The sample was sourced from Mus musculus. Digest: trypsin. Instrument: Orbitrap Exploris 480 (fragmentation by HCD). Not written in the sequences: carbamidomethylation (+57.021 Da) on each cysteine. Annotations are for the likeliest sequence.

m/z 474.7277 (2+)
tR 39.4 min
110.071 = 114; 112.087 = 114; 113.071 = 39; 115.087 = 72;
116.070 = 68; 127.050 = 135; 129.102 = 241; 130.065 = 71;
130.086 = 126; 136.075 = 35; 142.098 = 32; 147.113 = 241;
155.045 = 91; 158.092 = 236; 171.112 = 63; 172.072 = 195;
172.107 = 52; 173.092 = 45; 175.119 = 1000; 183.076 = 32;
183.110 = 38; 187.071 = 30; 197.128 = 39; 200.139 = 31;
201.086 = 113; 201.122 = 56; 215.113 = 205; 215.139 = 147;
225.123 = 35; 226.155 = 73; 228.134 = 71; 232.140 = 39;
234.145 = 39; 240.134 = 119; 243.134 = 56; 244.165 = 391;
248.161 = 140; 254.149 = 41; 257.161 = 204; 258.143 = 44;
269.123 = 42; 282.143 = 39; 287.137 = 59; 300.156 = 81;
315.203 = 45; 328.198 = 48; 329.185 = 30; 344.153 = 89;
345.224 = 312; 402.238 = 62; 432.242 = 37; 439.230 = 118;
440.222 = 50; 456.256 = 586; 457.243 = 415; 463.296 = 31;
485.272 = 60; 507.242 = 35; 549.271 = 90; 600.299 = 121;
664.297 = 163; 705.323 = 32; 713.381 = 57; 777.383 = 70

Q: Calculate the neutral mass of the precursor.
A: 947.441 Da [(m/z − 1.00728) × 2].

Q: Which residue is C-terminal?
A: Lysine (K).

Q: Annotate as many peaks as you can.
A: 129.102 y1-H2O | 130.086 y1-NH3 | 147.113 y1 | 155.045 b2-NH3 | 172.072 b2 | 226.155 y2-H2O | 244.165 y2 | 257.161 a3 | 315.203 y3 | 402.238 y4 | 485.272 y5-CH4SO | 549.271 y5 | 600.299 y6-CH4SO | 664.297 y6 | 713.381 y7-CH4SO | 777.383 y7

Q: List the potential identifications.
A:
1. GNLDM(ox)SAPK (very high, 99%)

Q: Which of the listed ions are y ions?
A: y1, y2, y3, y4, y5, y6 and y7.

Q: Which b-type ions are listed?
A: b2.

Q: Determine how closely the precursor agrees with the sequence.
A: The computed m/z is 474.7264; the error is therefore +2.8 ppm.